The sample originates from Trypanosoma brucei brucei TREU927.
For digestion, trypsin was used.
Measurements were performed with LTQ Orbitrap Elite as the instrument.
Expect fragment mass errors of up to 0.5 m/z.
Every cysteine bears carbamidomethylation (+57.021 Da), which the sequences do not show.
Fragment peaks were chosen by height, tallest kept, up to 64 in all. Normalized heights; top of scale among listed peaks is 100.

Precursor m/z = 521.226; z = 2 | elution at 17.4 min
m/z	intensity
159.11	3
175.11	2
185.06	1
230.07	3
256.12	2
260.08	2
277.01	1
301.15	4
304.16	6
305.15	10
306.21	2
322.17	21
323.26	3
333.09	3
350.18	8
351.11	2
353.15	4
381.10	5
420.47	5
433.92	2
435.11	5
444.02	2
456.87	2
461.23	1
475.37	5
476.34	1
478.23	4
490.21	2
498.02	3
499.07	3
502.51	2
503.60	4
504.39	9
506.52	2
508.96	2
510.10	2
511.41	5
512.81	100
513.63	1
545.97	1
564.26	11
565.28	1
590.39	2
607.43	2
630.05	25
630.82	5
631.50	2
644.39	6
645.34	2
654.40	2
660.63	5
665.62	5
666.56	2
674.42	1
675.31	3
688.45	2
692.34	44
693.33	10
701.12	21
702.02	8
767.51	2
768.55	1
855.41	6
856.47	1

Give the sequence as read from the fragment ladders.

From precursor m/z 521.226 and charge 2+, the neutral mass comes to 1040.437 Da.

y series (read from the C-terminus; start 19.018, water plus a proton):
y1 175.11: +156.09 = R
y2 304.16: +129.05 = E
y3 435.11: +130.95 = M
y4 564.26: +129.15 = E
y5 692.34: +128.08 = K/Q
y6 855.41: +163.07 = Y
Intact peptide (MH+) less the final y ion: 186.03 = W

b ladder (N-terminus first), start = proton (1.007):
b2 350.18: +349.17 = possibly W + Y (order not shown)
b3 478.23: +128.05 = K/Q

Assigned peptide WYQEMER, theoretical mass 1040.439 Da. Caveat: nothing in these steps tells K from Q.

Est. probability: 0.99
Fragment ions:
175.11,y1+
304.16,y2+
322.17,a2+
350.18,b2+
351.11,b2+ M+1
435.11,y3+
478.23,b3+
564.26,y4+
565.28,y4+ M+1
675.31,y5-NH3+
692.34,y5+
693.33,y5+ M+1
855.41,y6+
856.47,y6+ M+1